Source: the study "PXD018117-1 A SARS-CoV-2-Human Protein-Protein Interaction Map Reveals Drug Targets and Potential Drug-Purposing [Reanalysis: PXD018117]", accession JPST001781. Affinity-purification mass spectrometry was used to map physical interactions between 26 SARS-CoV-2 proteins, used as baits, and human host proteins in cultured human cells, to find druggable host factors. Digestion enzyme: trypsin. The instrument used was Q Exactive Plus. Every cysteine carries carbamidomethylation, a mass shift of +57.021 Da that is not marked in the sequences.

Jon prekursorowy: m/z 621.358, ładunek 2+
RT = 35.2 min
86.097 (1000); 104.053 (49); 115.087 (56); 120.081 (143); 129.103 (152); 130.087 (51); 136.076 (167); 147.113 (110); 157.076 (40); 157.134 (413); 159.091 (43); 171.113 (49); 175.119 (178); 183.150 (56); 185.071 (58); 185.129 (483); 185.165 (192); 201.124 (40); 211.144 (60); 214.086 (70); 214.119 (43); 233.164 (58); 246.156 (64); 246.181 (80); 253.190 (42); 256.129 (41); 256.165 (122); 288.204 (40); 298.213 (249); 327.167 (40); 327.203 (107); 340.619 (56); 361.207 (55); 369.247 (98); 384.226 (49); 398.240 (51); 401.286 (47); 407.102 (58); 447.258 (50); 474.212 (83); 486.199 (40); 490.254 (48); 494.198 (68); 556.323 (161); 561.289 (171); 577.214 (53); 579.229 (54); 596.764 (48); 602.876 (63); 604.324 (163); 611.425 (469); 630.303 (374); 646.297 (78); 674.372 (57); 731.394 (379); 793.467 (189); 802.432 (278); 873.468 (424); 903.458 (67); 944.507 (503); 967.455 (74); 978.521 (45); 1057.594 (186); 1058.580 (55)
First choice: AILAAAGIAEDVK (prob. 0.99)
Intensity explained: 57%
What each peak is:
immonium L/I	86.097
y_10	944.507
b_2	185.129
y_9	873.468
a_2	157.134
y_7	731.394
y_8	802.432
b_3	298.213
y_11	1057.594
y_5	561.289
y_1-H2O	129.103
int LAA	256.165
y_1	147.113
int LAAA	327.203
b_4	369.247
y_2	246.181
y_6	674.372
y_3	361.207
y_1-NH3	130.087
int GI	171.113
y_4	490.254
b_11-H2O	978.521
int AAA	214.119